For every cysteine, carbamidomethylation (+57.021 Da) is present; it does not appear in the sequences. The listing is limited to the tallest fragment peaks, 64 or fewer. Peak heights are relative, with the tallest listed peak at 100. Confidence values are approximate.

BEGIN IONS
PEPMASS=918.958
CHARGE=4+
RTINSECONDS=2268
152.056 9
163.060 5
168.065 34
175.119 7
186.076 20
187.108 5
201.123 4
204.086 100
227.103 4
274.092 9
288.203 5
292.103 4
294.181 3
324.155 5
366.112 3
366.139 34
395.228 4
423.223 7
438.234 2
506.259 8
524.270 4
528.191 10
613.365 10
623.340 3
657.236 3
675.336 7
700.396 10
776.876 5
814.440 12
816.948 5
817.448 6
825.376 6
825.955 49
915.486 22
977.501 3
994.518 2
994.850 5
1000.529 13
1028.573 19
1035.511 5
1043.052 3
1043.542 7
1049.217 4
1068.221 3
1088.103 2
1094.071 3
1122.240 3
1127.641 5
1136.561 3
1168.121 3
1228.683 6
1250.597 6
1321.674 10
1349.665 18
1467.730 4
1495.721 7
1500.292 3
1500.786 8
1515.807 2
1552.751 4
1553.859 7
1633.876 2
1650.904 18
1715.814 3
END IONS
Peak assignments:
168.065 → oxonium HexNAc-2H2O
175.119 → y1
186.076 → oxonium HexNAc-H2O
201.123 → internal VT
204.086 → oxonium HexNAc
227.103 → internal PE
288.203 → y2
294.181 → internal VPP
324.155 → internal PPE
366.139 → oxonium HexHexNAc
423.223 → internal VPPE
524.270 → internal PPEVT
528.191 → oxonium Hex2HexNAc
613.365 → y5
623.340 → internal PPEVTV
700.396 → y6
814.440 → y7
816.948 → y15-H2O²⁺
817.448 → y15-NH3²⁺
825.955 → y15²⁺
915.486 → y8
1000.529 → Y1³⁺
1028.573 → y9
1049.217 → Y1+Fuc³⁺
1068.221 → Y2³⁺
1088.103 → y20²⁺
1122.240 → Y3³⁺
1127.641 → y10
1228.683 → y11
1500.292 → Y1²⁺
1500.786 → Y1²⁺+i
1553.859 → y14
1633.876 → y15-NH3
1650.904 → y15
Peptide call: RSNYTPITNVPPEVTVLTNSPVELR, glycosylated (about 876 Da of glycan, composition uncertain) (90%)
Precursor neutral mass: 3671.803 Da

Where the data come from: Digestion of the proteins employed trypsin. Fragmentation = HCD.